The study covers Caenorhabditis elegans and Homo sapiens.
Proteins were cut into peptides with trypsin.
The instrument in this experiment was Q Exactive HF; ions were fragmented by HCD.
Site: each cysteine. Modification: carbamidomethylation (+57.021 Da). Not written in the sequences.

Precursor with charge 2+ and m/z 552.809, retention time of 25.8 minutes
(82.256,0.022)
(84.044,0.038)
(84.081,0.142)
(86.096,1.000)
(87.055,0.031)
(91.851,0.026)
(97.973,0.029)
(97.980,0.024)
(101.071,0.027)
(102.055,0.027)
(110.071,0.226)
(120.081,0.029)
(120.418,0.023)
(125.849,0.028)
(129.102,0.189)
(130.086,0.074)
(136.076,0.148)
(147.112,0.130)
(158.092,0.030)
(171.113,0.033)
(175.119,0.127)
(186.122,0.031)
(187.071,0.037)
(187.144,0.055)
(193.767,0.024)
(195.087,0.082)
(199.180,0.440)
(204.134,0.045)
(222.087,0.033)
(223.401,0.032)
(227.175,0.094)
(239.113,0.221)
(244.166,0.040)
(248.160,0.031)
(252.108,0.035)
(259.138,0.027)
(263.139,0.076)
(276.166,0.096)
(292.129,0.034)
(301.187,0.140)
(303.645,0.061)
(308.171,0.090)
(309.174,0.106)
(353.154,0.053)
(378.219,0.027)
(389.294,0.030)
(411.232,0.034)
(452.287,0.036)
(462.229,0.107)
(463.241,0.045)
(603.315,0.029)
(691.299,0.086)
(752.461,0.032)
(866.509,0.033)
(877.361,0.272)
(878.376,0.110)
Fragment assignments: 147.112 y1 +K | 204.134 y2 +G | 301.187 y3 +P | 752.461 y7 | 866.509 y8 +N | 239.113 b2 +TH | 353.154 b3 +N | 129.102 y1-H2O | 130.086 y1-NH3 | 186.122 y2-H2O | 411.232 y4-H2O | 452.287 internal-PLLQ | 84.044 immonium Q-NH3 | 84.081 immonium K-NH3 | 86.096 immonium L/I | 87.055 immonium N | 101.071 immonium Q | 110.071 immonium H
Proposed peptides:
- THNPLLQPGK (very strong, 98%)
Molecular formula: C49H81N15O14; Share of listed intensity explained: 48%; Bonds covered: 5 of 9; From protein: Mitochondrial inner membrane protein OXA1L (OXA1L, Q15070); Precursor neutral mass: 1103.603 Da; Order not fixed by the main ion series: T1-H2, P4-Q7